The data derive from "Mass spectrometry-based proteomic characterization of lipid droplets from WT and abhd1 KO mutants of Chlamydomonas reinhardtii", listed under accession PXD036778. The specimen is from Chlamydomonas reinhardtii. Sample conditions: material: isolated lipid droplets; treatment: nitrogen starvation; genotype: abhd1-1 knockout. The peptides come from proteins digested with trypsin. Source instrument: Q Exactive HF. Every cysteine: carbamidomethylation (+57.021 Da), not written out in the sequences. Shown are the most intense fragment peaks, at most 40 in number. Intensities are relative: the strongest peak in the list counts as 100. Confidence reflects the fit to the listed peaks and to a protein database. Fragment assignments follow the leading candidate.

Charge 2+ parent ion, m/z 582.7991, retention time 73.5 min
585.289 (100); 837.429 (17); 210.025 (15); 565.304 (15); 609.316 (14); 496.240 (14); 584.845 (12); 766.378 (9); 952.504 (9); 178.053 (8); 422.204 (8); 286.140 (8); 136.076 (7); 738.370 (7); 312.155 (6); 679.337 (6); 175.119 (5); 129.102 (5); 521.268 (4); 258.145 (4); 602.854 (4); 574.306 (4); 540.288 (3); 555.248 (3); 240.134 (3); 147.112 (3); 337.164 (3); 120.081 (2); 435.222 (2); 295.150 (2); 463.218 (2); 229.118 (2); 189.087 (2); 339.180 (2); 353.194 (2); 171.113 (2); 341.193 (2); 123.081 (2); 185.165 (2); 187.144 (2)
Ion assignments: y7 766.378, y3 422.204, b3 286.140, y6 679.337, y1-H2O 129.102, y4 521.268, a3 258.145, y1 147.112, b2 171.113
Suggested sequence: LGDLSASVGW(+31.99)K
Estimated confidence: 40%
Neutral mass: 1163.584 Da